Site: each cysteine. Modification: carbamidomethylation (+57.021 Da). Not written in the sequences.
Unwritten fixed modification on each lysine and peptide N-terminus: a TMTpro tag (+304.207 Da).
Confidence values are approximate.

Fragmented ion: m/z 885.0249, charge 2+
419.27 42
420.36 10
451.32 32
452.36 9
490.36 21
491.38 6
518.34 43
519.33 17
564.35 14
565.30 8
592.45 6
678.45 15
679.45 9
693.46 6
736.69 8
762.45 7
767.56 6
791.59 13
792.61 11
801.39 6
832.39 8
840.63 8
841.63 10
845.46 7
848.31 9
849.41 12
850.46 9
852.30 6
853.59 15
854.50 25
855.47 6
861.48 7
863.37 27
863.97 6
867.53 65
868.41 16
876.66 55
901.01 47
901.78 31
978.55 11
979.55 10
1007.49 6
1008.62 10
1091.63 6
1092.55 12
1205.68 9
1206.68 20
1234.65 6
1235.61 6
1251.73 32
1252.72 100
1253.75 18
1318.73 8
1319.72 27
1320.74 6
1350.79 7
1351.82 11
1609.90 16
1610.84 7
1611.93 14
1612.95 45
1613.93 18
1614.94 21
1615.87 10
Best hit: NVPFSELNLK
Match confidence: near certain
Modifications: only the fixed ones
Error: -1.6 ppm
Bonds covered: 8 of 9
Source protein: Zinc finger protein 638 (ZNF638, Q14966)
Protein positions: 1571-1580
Protein's organism: Homo sapiens
Marked peaks:
419.27 42 b1
420.36 10 b1 isotope
451.32 32 y1
452.36 9 y1 isotope
490.36 21 a2
491.38 6 unknown
518.34 43 b2
519.33 17 b2 isotope
564.35 14 y2
565.30 8 unknown
592.45 6 unknown
678.45 15 y3
679.45 9 unknown
693.46 6 unknown
736.69 8 unknown
762.45 7 b4
767.56 6 unknown
791.59 13 y4
792.61 11 unknown
801.39 6 unknown
832.39 8 b5-NH3
840.63 8 unknown
841.63 10 unknown
845.46 7 unknown
848.31 9 unknown
849.41 12 b5
850.46 9 unknown
852.30 6 unknown
853.59 15 unknown
854.50 25 unknown
855.47 6 unknown
861.48 7 unknown
863.37 27 unknown
863.97 6 unknown
867.53 65 unknown
868.41 16 unknown
876.66 55 unknown
901.01 47 unknown
901.78 31 unknown
978.55 11 b6
979.55 10 unknown
1007.49 6 y6
1008.62 10 unknown
1091.63 6 b7
1092.55 12 unknown
1205.68 9 b8
1206.68 20 unknown
1234.65 6 y8-NH3
1235.61 6 unknown
1251.73 32 y8
1252.72 100 unknown
1253.75 18 unknown
1318.73 8 b9
1319.72 27 unknown
1320.74 6 unknown
1350.79 7 y9
1351.82 11 unknown
1609.90 16 unknown
1610.84 7 unknown
1611.93 14 unknown
1612.95 45 unknown
1613.93 18 unknown
1614.94 21 unknown
1615.87 10 unknown

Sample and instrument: Sampled organism(s): Homo sapiens. Experimental condition: strain: HEK293; material: streptavidin pulldown of cell lysate; extract: biotinylated proteins (BASU proximity labelling, streptavidin enrichment); mixed conditions: ZIKV sfRNA-BoxB or control RNA motif, Zika virus or mock infection. Cleaved with trypsin. Acquisition details: instrument Q Exactive HF, fragmentation CID. Expect fragment mass errors of up to 0.5 m/z.